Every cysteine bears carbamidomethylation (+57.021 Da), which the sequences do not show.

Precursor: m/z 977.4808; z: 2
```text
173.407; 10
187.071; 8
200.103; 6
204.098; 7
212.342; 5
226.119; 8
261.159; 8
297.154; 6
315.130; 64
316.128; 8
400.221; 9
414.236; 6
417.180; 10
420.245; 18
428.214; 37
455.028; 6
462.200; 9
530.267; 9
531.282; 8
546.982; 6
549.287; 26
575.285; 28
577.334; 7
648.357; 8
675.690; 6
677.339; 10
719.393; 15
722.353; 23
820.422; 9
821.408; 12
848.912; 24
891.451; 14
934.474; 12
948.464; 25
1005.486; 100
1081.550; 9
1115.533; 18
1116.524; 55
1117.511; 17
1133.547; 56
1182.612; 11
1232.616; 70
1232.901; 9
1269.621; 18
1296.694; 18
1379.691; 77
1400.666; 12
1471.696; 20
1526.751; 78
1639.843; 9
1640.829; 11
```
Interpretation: DAQIFFVQGGGDAVETATK
How sure: firm, 99%
Lower-ranked matches: none in contention
Modified residues: none; Molecular formula: C86H132N22O30; Backbone bonds with an ion: 13 of 18; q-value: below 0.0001; Protein's organism: Ferrimicrobium acidiphilum; Observed mass: 1952.947 Da; Residues whose order the peaks leave open: D1-A2, G11-D12, T16-K19
Identified fragments:
187.071 → b2
200.103 → AQ internal
261.159 → IF internal
315.130 → b3
400.221 → a4
420.245 → y4
428.214 → b4
531.282 → y5-H2O
549.287 → y5
575.285 → b5
648.357 → y6
719.393 → y7
722.353 → b6
820.422 → y16++
891.451 → y9
948.464 → y10
1005.486 → y11
1115.533 → y12-H2O
1116.524 → y12-NH3
1133.547 → y12
1232.616 → y13
1379.691 → y14
1526.751 → y15
1639.843 → y16

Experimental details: Sampled organism(s): Ferrimicrobium acidiphilum DSM 19497. Enzymatic digestion was performed using trypsin. Data were collected with HCD fragmentation on Orbitrap Fusion.